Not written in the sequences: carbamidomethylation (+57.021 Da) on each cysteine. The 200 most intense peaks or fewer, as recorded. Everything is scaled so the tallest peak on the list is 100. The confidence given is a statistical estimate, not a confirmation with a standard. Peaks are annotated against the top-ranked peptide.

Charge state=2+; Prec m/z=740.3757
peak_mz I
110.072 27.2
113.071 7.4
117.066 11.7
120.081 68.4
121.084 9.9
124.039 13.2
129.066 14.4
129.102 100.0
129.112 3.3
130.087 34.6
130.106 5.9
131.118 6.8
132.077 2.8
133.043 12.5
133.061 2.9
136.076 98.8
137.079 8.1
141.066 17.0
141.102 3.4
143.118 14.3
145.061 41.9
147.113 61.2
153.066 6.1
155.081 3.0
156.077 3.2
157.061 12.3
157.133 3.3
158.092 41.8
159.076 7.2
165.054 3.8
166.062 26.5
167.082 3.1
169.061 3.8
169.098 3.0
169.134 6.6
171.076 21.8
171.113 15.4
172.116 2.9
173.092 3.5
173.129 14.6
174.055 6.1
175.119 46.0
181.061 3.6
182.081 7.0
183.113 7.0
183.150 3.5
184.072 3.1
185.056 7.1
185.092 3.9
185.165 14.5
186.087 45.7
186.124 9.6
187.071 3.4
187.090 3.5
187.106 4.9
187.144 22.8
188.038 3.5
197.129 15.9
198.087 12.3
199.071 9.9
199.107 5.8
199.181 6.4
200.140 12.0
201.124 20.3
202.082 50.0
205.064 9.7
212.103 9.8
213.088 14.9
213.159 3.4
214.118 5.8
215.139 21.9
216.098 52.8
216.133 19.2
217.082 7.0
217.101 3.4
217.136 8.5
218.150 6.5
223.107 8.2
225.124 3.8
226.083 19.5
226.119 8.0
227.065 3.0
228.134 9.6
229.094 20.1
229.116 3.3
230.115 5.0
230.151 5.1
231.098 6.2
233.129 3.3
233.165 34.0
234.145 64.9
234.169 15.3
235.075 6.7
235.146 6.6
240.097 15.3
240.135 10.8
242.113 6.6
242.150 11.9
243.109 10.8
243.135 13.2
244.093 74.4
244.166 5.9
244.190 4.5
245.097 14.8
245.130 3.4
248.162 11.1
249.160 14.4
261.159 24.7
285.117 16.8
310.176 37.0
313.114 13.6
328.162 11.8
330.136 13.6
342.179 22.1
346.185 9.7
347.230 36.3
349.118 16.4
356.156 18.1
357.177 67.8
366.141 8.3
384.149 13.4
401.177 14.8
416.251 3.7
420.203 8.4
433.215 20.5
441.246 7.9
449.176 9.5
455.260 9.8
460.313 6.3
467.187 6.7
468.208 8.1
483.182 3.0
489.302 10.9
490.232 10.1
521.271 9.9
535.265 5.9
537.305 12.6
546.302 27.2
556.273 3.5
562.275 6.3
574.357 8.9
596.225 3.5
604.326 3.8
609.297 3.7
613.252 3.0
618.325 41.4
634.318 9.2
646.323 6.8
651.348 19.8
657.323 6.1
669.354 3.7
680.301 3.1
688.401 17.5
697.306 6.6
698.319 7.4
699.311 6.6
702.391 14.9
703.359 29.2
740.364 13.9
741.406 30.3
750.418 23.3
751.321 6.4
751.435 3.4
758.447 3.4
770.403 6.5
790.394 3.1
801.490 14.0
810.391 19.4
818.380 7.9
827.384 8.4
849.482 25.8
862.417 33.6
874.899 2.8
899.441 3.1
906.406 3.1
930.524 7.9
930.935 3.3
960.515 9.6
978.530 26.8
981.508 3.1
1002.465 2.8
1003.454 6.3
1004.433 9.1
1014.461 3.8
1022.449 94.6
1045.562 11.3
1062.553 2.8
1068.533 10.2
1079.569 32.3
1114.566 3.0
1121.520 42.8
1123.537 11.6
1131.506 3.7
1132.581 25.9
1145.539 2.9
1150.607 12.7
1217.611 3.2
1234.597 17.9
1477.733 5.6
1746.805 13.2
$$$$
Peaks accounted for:
* 147.11 = y1+ +K
* 310.18 = y2+ +Y
* 537.31 = y4+ +NI
* 651.35 = y5+ +N
* 750.42 = y6+ +V
* 849.48 = y7+ +V
* 978.53 = y8+ +E
* 1079.57 = y9+ +T
* 1150.61 = y10+ +A
* 145.06 = b2+ +SG
* 216.10 = b3+ +A
* 330.14 = b4+ +N
* 401.18 = b5+ +A
* 129.10 = y1-H2O+
* 130.09 = y1-NH3+
* 634.32 = y5-NH3+
* 960.52 = y8-H2O+
* 1062.55 = y9-NH3+
* 198.09 = b3-H2O+
* 313.11 = b4-NH3+
* 384.15 = b5-NH3+
* 613.25 = b7-H2O+
* 117.07 = a2+
* 243.11 = internal GAN
* 328.16 = internal VNN
* 342.18 = internal NNI
* 441.25 = internal VNNI
* 136.08 = Imm-Y
* 130.11 = y1-H2O+ M+1
* 137.08 = Imm-Y M+1
* 217.10 = b3+ M+1
Peptide: SGANATEVVNNIYK [firm]
Modified residues: none
Precursor mass error: +0.2 ppm
Intensity explained: 26%
Backbone bonds with an ion: 11 of 13
Species: Spodoptera frugiperda
Precursor neutral mass: 1478.737 Da
Order not fixed by the main ion series: S1-G2, N11-I12

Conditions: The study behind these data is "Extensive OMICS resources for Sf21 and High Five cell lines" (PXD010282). Organisms in this study: Spodoptera frugiperda and Trichoplusia ni. Sample conditions: strain: Sf21; material: cells; extract: tryptic peptides, high pH reversed-phase prefractionated; method: MaxQuant Andromeda peak list, HCD FTMS. The peptides result from digestion with trypsin. Where isotope peaks gave a fragment's charge, it was converted to its singly charged m/z.